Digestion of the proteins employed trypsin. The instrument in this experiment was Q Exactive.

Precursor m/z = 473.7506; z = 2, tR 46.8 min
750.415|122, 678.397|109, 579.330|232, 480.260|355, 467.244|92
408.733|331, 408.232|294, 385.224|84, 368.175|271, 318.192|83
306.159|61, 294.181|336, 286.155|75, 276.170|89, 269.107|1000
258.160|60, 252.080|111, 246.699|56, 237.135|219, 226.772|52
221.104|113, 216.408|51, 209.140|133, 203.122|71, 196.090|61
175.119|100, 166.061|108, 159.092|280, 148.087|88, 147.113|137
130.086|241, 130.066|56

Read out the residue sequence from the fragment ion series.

Precursor m/z = 473.7506, charge = 2+, neutral mass = 945.487 Da.

In the y series, reading runs from the C-terminus and begins at water plus a proton (19.018):
y1 147.113: +128.095 = K
y2 294.181: +147.068 = F
y3 480.260: +186.079 = W
y4 579.330: +99.070 = V
y5 678.397: +99.067 = V
The last y ion falls 268.10 short of MH+, which corresponds to a gap consistent with H + M

b series | from N-terminus | start H+ (1.007):
b2 269.107: +268.100 = a gap consistent with H + M
b3 368.175: +99.068 = V
b4 467.244: +99.069 = V
(MH+ - H2O) less the final b ion: 461.24 = residues left unassigned

Partial sequence: <gap 268.100>VVWFK.

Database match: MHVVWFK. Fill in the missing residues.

268.100 Da is MH, whose residues add up to 268.099.
Peptide mass: 945.489 Da (calculated).

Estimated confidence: secure, 99%
Peak assignments:
- 130.086: y1-NH3
- 147.113: y1
- 159.092: imm(W)
- 209.140: int(HV-CO)
- 237.135: int(HV)
- 258.160: int(VW-CO)
- 269.107: b2
- 276.170: y2-H2O
- 286.155: int(VW)
- 294.181: y2
- 368.175: b3
- 385.224: int(VVW)
- 408.232: y6++
- 467.244: b4
- 480.260: y3
- 579.330: y4
- 678.397: y5